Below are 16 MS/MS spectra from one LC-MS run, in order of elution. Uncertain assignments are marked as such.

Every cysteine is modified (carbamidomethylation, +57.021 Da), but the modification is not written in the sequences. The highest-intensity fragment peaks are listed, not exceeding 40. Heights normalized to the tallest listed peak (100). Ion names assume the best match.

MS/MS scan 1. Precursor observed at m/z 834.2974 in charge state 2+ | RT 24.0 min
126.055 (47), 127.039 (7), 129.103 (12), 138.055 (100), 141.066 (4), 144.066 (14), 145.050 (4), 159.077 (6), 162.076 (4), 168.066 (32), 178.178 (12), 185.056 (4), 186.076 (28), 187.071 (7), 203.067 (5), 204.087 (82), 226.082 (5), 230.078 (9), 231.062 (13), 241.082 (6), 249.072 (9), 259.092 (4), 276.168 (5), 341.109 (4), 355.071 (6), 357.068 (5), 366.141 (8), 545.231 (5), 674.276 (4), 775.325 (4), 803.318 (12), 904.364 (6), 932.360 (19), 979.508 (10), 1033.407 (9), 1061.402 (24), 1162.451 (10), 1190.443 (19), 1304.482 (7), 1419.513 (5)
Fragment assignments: 249.07: y2, 187.07: b2, 545.23: b5, 674.28: b6, 803.32: b7, 932.36: b8, 1061.40: b9, 1190.44: b10, 1304.48: b11, 1419.51: b12, 231.06: y2-H2O, 159.08: a2, 775.33: a7, 904.36: a8, 1033.41: a9, 1162.45: a10
What it could be:
1. ADDSREEEEENDDD	secure, 99%
Molecular formula: C61H90N18O37
Neutral mass: 1666.580 Da

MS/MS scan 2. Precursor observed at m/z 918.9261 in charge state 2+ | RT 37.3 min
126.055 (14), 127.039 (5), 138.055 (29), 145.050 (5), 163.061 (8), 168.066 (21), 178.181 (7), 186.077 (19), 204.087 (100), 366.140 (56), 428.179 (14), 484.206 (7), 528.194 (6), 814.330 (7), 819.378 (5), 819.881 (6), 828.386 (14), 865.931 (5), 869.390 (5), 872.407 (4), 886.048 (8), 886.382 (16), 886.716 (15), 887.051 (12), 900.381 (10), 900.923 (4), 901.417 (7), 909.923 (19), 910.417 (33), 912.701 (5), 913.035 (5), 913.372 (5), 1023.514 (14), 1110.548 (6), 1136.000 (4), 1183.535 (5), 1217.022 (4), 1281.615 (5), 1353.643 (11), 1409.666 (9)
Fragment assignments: 814.33: y6, 910.42: b7, 1023.51: b8, 1183.54: b9, 909.92: precursor-H2O(2+)
What it could be:
1. RLQEDMHICNETYK	uncertain, 55%
2. something unlisted	uncertain, 45%
Neutral mass: 1835.838 Da

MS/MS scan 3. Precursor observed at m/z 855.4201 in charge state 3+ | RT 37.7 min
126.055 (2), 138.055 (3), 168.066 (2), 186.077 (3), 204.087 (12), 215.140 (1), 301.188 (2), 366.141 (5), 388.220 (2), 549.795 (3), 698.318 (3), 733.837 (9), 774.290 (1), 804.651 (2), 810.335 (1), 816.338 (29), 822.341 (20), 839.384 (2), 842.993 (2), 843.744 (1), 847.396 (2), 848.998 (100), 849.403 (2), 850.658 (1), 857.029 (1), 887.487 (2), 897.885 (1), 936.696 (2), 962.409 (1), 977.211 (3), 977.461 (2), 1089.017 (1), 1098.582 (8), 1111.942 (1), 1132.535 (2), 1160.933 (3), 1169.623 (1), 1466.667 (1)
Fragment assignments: 301.19: y3, 388.22: y4, 887.49: y9, 1098.58: y11, 549.80: y11(2+), 1169.62: y12, 698.32: b13(2+), 1466.67: b14, 733.84: b14(2+), 839.38: b16(2+), 1089.02: b21(2+), 1132.54: b22(2+)
What it could be:
1. REHANIDAQ(+0.98)SGSQAPNPSTTISPGK	outside chance, 20%
2. REHANIDAQSGSQ(+0.98)APNPSTTISPGK	outside chance, 20%
3. REHAN(+0.98)IDAQSGSQAPNPSTTISPGK	outside chance, 10%
4. something unlisted	uncertain, 50%
Positional isomers that this scan does not fully resolve.
Neutral mass: 2563.238 Da

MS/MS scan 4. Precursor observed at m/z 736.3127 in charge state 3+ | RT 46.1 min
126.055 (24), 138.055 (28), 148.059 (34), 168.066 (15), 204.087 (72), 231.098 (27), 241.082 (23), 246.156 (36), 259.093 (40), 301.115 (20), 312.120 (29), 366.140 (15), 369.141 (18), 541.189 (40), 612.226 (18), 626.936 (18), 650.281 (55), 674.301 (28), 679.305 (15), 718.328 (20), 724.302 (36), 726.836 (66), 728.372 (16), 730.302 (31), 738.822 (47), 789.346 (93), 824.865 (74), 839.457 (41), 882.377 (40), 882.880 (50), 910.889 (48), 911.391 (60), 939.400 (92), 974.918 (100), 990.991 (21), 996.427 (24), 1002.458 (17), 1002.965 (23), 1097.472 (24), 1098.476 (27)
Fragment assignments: 246.16: y2, 674.30: y12(2+), 738.82: y13(2+), 789.35: y14(2+), 824.87: y15(2+), 882.38: y16(2+), 910.89: y17(2+), 939.40: y18(2+), 974.92: y19(2+), 650.28: y19(3+), 259.09: b2, 241.08: b2-H2O, 312.12: b3-H2O, 369.14: b4-H2O, 541.19: b6-H2O, 612.23: b7-H2O, 231.10: a2, 730.30: precursor-H2O(3+), 301.12: internal-AGGD, 882.88: y16(2+) isotope, 911.39: y17(2+) isotope
What it could be:
1. EQ(+0.98)AGGDATENFEDVGHSTDAR	probable, 85%
2. something unlisted	outside chance, 15%
Molecular formula: C88H131N27O40
Neutral mass: 2205.916 Da

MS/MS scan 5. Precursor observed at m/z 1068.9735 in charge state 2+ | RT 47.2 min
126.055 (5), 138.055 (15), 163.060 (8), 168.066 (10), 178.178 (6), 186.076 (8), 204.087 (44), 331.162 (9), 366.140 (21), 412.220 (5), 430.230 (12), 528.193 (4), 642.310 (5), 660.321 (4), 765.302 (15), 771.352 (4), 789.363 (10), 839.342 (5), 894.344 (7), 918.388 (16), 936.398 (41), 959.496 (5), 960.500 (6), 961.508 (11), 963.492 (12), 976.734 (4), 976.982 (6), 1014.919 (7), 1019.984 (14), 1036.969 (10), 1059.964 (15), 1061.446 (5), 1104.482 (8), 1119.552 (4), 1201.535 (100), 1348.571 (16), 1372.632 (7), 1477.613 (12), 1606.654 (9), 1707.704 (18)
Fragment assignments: 765.30: y7, 894.34: y8, 1104.48: y10, 1201.54: y11, 1348.57: y12, 1477.61: y13, 1606.65: y14, 1707.70: y15, 331.16: b4, 430.23: b5, 660.32: b7, 789.36: b8, 936.40: b9, 1372.63: b13, 412.22: b5-H2O, 642.31: b7-H2O, 771.35: b8-H2O, 918.39: b9-H2O, 1036.97: precursor-CH4SO(2+), 1059.96: precursor-H2O(2+)
What it could be:
1. TSAAVTEEM(+15.99)PPLEGDDDTSR	probable, 90%
Molecular formula: C85H137N23O39S
Neutral mass: 2135.932 Da

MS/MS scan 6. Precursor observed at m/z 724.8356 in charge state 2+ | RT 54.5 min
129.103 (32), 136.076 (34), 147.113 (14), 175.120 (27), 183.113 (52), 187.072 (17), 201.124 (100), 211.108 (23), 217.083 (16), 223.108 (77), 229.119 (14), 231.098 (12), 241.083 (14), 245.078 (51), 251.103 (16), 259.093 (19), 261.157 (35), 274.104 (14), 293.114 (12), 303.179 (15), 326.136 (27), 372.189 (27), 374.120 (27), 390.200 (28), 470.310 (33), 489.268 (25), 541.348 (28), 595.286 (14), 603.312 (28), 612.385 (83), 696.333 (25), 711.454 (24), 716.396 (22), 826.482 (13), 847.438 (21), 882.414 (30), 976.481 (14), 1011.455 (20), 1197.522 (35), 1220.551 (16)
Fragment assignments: 147.11: y1, 261.16: y2, 390.20: y3, 489.27: y4, 603.31: y5, 716.40: y6, 847.44: y7, 976.48: y8, 1220.55: y10, 229.12: b2, 129.10: y1-H2O, 372.19: y3-H2O, 211.11: b2-H2O, 326.14: b3-H2O, 201.12: a2, 374.12: internal-DEQ(+0.98)
What it could be:
1. EVDEQ(+0.98)MLNVQ(+0.98)NK	probable, 95%
Molecular formula: C59H97N15O25S
Neutral mass: 1447.657 Da

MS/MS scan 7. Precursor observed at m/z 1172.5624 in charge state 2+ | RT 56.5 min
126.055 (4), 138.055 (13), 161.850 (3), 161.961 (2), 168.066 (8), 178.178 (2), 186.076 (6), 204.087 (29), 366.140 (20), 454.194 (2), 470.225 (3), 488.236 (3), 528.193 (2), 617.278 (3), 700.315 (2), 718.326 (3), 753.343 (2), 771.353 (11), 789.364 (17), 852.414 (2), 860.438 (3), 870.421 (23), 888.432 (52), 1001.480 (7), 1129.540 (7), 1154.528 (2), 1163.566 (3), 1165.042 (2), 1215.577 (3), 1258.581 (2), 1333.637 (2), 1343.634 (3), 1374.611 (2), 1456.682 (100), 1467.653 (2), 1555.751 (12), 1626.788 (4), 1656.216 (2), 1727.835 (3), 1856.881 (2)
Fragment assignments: 1001.48: y9, 1129.54: y11, 1258.58: y12, 1456.68: y14, 1555.75: y15, 1626.79: y16, 1727.84: y17, 1856.88: y18, 488.24: b5, 617.28: b6, 718.33: b7, 789.36: b8, 888.43: b9, 1215.58: b12, 1343.63: b14, 470.23: b5-H2O, 700.32: b7-H2O, 771.35: b8-H2O, 870.42: b9-H2O, 860.44: a9
What it could be:
1. TGETVETAVPTEGAPVEEAEAEK	probable, 90%
Molecular formula: C98H158N24O42
Neutral mass: 2343.110 Da

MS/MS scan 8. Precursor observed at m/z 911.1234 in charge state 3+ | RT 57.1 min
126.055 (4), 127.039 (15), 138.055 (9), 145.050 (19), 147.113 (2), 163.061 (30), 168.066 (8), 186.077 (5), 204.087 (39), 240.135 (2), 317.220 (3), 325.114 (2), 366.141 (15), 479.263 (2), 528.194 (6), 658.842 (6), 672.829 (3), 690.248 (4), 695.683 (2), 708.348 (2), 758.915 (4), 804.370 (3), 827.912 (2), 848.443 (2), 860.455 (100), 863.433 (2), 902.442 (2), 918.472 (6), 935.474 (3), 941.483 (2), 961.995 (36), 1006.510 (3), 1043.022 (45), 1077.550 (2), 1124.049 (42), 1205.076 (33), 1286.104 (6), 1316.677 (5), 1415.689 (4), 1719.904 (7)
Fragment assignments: 147.11: y1, 317.22: y3, 848.44: y8, 935.47: y9, 1006.51: y10, 1077.55: y11, 1316.68: y14, 658.84: y14(2+), 240.14: b3, 479.26: b6, 918.47: b11, 1415.69: b16
What it could be:
1. APAPAAPAAAEPQ(+0.98)AEAPAAAASSEQ(+0.98)SVAVK	probable, 85%
2. something unlisted	outside chance, 15%
Molecular formula: C117H187N31O44
Neutral mass: 2730.348 Da

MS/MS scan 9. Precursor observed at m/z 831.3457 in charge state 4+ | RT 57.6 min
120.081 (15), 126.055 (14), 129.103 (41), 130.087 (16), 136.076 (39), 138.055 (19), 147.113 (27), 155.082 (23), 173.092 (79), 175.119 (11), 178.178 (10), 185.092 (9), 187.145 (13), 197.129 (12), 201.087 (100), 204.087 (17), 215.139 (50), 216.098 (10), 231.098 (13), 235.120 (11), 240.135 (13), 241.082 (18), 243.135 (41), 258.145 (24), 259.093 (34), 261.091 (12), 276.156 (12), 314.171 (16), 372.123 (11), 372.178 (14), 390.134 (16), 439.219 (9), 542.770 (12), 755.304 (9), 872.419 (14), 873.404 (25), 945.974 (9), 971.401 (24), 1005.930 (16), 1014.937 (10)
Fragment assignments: 147.11: y1, 872.42: y7, 201.09: b2, 314.17: b3, 129.10: y1-H2O, 130.09: y1-NH3, 258.15: y2-NH3, 542.77: y9-NH3(2+), 173.09: a2, 372.12: internal-EEM-H2O, 372.18: internal-ELE, 390.13: internal-EEM, 120.08: imm. F, 136.08: imm. Y
What it could be:
1. AELEEMEEVHPS(+79.97)DEEEEETKAESFYQK	outside chance, 30%
2. AELEEMEEVHPSDEEEEET(+79.97)KAESFYQK	outside chance, 20%
3. something unlisted	uncertain, 50%
Positional isomers that this scan does not fully resolve.
Neutral mass: 3321.354 Da

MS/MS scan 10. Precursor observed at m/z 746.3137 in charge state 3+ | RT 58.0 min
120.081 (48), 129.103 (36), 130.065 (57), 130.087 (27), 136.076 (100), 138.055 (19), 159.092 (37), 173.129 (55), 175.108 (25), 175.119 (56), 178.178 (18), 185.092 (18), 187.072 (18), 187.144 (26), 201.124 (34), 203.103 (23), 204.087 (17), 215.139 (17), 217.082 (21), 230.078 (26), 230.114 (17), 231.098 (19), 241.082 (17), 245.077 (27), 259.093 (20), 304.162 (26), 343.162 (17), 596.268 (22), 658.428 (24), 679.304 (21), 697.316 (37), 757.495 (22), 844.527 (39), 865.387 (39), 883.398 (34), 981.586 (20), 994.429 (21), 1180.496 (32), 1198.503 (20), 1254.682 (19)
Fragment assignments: 175.12: y1, 304.16: y2, 596.27: y4, 697.32: y5, 883.40: y6, 1198.50: y9, 203.10: b2, 679.30: y5-H2O, 865.39: y6-H2O, 994.43: y7-H2O, 1180.50: y9-H2O, 185.09: b2-H2O, 175.11: a2, 187.07: internal-GQ(+0.98), 217.08: internal-ED-CO, 230.08: internal-ND, 231.10: internal-Q(+0.98)E-CO, 241.08: internal-Q(+0.98)E-H2O, 245.08: internal-ED, 259.09: internal-Q(+0.98)E, 343.16: internal-NDL, 136.08: imm. Y, 159.09: imm. W
What it could be:
1. TTNDLEDSYGQ(+0.98)EWTYEQ(+0.98)R	probable, 85%
2. something unlisted	outside chance, 15%
Molecular formula: C95H133N23O40
Neutral mass: 2235.919 Da

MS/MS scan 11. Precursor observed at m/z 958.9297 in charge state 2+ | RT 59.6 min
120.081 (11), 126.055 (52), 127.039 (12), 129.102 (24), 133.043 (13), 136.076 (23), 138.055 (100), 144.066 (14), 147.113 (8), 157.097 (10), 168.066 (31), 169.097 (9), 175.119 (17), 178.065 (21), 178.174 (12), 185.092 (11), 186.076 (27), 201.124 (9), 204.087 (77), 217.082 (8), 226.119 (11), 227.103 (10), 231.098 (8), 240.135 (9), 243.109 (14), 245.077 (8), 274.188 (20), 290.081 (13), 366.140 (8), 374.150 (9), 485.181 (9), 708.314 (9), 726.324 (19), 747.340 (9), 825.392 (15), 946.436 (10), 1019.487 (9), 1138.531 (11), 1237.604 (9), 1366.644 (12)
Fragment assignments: 290.08: b2, 726.32: b6, 825.39: b7, 1138.53: b11, 1237.60: b12, 708.31: b6-H2O, 133.04: imm. C(cam)
What it could be:
1. ECISVHVGQAGVQMGNAC	probable, 85%
2. something unlisted	outside chance, 15%
Molecular formula: C76H125N25O27S3
Neutral mass: 1915.845 Da

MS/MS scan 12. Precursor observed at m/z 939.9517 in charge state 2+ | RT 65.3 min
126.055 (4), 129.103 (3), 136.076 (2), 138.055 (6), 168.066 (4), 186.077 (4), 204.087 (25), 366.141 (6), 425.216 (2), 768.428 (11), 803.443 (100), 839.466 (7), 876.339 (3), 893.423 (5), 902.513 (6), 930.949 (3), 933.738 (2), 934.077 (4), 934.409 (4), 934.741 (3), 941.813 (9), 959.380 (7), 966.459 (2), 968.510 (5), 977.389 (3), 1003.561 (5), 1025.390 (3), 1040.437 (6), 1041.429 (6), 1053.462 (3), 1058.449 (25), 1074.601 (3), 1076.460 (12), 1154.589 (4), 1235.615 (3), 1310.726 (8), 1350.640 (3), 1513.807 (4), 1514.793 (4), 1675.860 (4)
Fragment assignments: 425.22: y3, 803.44: y7, 902.51: y8, 1003.56: y9, 1074.60: y10, 876.34: b8, 977.39: b9, 1076.46: b10, 959.38: b9-H2O, 1058.45: b10-H2O, 930.95: precursor-H2O(2+), 136.08: imm. Y
What it could be:
1. TLN(+0.98)EADCATVPPAIRSY	uncertain, 40%
2. something unlisted	uncertain, 60%
Neutral mass: 1877.889 Da

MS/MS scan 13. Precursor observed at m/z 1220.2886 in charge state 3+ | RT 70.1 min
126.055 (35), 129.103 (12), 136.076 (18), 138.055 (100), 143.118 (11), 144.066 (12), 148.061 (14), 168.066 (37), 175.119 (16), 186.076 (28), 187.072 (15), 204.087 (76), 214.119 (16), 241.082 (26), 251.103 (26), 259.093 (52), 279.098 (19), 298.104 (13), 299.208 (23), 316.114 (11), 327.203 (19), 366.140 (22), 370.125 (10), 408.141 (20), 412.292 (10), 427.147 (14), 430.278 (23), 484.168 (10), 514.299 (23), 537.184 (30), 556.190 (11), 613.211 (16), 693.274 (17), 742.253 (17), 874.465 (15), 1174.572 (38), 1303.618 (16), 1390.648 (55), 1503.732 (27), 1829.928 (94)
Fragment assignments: 175.12: y1, 430.28: y4, 874.47: y8, 1174.57: y11
What it could be:
1. VIM(+15.99)VTGDHPITAKAIAKGVGIIS(+79.97)DGNETVEDIAAR with an M+1 precursor	uncertain, 40%
2. VIM(+15.99)VT(+79.97)GDHPITAKAIAKGVGIISDGNETVEDIAAR with an M+1 precursor	outside chance, 10%
3. VIM(+15.99)VTGDHPIT(+79.97)AKAIAKGVGIISDGNETVEDIAAR with an M+1 precursor	outside chance, 5%
4. something unlisted	uncertain, 45%
Positional isomers that this scan does not fully resolve.
Neutral mass: 3657.844 Da (M+1 peak)

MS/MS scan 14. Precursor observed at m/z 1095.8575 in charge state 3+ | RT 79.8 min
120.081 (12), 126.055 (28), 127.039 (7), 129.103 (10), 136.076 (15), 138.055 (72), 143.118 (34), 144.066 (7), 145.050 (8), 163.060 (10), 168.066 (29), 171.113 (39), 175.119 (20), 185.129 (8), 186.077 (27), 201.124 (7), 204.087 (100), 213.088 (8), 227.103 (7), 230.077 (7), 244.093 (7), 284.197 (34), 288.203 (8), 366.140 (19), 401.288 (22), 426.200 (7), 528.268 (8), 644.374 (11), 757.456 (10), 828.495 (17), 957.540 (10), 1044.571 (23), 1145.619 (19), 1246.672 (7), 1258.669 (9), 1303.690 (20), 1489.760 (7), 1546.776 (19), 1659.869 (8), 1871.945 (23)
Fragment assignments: 175.12: y1, 288.20: y2, 401.29: y3, 644.37: y5, 757.46: y6, 828.50: y7, 957.54: y8, 1044.57: y9, 1145.62: y10, 1246.67: y11, 1303.69: y12, 1489.76: y14, 1546.78: y15, 1659.87: y16, 1871.95: y18, 171.11: b2, 284.20: b3, 143.12: a2, 185.13: internal-LA, 213.09: internal-PD, 230.08: internal-DN, 244.09: internal-NE
What it could be:
1. AVLASMDNENMHTPDIGGQ(+0.98)GTTSEAIQDIIR	probable, 95%
Molecular formula: C135H221N39O52S2
Neutral mass: 3284.551 Da

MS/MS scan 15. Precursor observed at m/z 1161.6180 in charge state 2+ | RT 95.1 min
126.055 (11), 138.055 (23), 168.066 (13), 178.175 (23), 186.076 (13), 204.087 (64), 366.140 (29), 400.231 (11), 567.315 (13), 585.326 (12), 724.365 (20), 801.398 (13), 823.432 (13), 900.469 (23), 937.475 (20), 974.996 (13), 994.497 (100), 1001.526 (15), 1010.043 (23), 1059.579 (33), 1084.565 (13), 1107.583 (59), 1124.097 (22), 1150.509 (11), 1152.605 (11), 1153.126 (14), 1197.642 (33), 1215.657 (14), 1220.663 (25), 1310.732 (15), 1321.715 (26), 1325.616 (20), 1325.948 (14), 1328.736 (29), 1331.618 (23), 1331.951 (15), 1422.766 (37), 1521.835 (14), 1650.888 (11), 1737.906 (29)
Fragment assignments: 724.37: y7, 823.43: y8, 937.48: y9, 994.50: y10, 1107.58: y11, 1220.66: y12, 1321.72: y13, 1422.77: y14, 1521.84: y15, 1650.89: y16, 1737.91: y17, 585.33: b6, 801.40: b8, 900.47: b9, 1001.53: b10, 1215.66: b12, 1328.74: b13, 1010.04: b20(2+), 1059.58: b21(2+), 1124.10: b22(2+), 567.32: b6-H2O, 1084.57: b11-H2O, 1197.64: b12-H2O, 1310.73: b13-H2O, 1152.61: precursor-H2O(2+)
What it could be:
1. VADVSISEVTTLLGNVHSPVVEG	secure, 99%
Molecular formula: C101H168N26O36
Neutral mass: 2321.221 Da

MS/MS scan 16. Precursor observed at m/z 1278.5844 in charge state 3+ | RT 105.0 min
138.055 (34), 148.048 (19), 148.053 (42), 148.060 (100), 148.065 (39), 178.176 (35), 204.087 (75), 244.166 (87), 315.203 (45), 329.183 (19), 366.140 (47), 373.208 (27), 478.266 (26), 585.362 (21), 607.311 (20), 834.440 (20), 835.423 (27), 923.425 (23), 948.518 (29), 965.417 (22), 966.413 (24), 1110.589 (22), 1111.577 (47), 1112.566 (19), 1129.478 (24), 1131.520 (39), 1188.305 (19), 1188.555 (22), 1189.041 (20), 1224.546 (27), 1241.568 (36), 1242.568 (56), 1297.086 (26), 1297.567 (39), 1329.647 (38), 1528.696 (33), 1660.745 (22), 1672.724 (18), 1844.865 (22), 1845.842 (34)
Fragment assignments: 244.17: y2, 315.20: y3, 478.27: y4, 607.31: y5, 835.42: y7, 948.52: y8, 1111.58: y9, 1329.65: y11, 1845.84: y16, 923.43: y16(2+), 1297.09: y23(2+), 329.18: b3, 965.42: b9, 1241.57: b11, 1660.75: b15, 1528.70: y13-NH3, 1224.55: b11-NH3, 966.41: b9 isotope
What it could be:
1. SIQYTDAGEYICTASNTIGQDSQ(+0.98)SMYLEVQ(+0.98)YAPK	favoured, 70%
2. SIQYTDAGEYICTASNTIGQDSQSMYLEVQ(+0.98)YAPK with an M+1 precursor	outside chance, 10%
3. something unlisted	outside chance, 20%
Neutral mass: 3832.731 Da

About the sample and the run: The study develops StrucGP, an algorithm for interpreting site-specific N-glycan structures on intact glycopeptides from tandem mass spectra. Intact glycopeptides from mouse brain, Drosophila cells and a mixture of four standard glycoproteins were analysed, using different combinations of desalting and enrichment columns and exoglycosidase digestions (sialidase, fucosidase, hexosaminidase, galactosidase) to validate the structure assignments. Protease used: trypsin. Fragment spectra were generated by HCD and measured on Orbitrap Fusion Lumos.